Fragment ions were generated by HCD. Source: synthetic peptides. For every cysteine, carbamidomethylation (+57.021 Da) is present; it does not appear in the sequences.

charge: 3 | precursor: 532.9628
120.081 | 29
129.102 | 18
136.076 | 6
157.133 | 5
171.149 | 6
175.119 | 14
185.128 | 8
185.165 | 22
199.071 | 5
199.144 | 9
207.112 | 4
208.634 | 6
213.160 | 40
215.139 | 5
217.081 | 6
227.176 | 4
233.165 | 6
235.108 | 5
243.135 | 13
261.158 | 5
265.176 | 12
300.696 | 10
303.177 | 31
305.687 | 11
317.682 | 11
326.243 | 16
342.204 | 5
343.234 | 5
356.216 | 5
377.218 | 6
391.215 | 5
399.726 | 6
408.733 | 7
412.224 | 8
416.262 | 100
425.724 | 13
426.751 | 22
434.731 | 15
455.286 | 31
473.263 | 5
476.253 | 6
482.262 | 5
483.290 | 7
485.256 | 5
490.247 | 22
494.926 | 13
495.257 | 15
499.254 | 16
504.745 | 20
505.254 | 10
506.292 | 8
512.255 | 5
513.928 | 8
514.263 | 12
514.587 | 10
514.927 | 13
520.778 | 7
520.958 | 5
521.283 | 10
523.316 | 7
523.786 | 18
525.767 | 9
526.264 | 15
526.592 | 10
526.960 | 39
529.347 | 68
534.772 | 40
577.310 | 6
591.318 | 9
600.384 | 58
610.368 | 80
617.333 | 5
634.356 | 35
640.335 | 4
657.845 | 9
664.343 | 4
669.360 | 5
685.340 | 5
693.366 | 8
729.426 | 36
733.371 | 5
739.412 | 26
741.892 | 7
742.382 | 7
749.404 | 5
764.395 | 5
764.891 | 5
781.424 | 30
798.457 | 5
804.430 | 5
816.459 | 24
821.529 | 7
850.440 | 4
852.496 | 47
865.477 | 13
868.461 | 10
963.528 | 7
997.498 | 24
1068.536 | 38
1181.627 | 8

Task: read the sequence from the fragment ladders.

Precursor: m/z 532.9628; charge: 3+; neutral mass: 1595.867 Da.

Take water plus a proton (19.018) as the start and read the y series from the C-terminus:
y1 175.119: +156.101 = R
y2 303.177: +128.058 = Q
y3 416.262: +113.085 = L/I
y4 529.347: +113.085 = L/I
y5 600.384: +71.037 = A
y6 729.426: +129.042 = E
y7 816.459: +87.033 = S
y8 963.528: +147.069 = F
Delta (MH+ - last y): 633.35 = a gap, not read here

From a start of one proton (1.007), the b ions read from the N-terminal end:
b? 343.234: +342.227 = a gap, not read here
b? 506.292: +163.058 = Y
b? 634.356: +128.064 = Q
b? 781.424: +147.068 = F
b? 868.461: +87.037 = S
b? 997.498: +129.037 = E
b? 1068.536: +71.038 = A
b? 1181.627: +113.091 = L/I
The last b ion falls 397.24 short of MH+ minus water, which corresponds to a gap, not read here

That gives [342.227 Da]YQFSEALLQR; these steps do not settle the rest. L is written for L/I.

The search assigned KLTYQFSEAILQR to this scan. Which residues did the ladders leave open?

KLT weighs 342.227, for the gap of 342.227.
The peptide's calculated mass is 1595.867 Da.

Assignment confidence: 0.99
Assignments: 120.081 -> immonium F | 136.076 -> immonium Y | 157.133 -> internal AI-CO | 175.119 -> y1 | 185.128 -> internal AI | 199.071 -> internal SE-H2O | 207.112 -> internal FS-CO | 208.634 -> y3^2 | 215.139 -> internal LT | 217.081 -> internal SE | 227.176 -> internal IL | 235.108 -> internal FS | 265.176 -> y4^2 | 300.696 -> y5^2 | 303.177 -> y2 | 317.682 -> b5^2 | 343.234 -> b3 | 356.216 -> y6-H2O^2 | 391.215 -> b6^2 | 399.726 -> y7-H2O^2 | 408.733 -> y7^2 | 416.262 -> y3 | 425.724 -> b7-H2O^2 | 434.731 -> b7^2 | 473.263 -> y8-H2O^2 | 482.262 -> y8^2 | 490.247 -> b8-H2O^2 | 499.254 -> b8^2 | 506.292 -> b4 | 525.767 -> b9-H2O^2 | 526.264 -> b9-NH3^2 | 526.960 -> prec-H2O^3 | 529.347 -> y4 | 534.772 -> b9^2 | 591.318 -> b10^2 | 600.384 -> y5 | 617.333 -> b5-NH3 | 634.356 -> b5 | 729.426 -> y6 | 764.395 -> b6-NH3 | 781.424 -> b6 | 816.459 -> y7 | 850.440 -> b7-H2O | 868.461 -> b7 | 963.528 -> y8 | 997.498 -> b8 | 1068.536 -> b9 | 1181.627 -> b10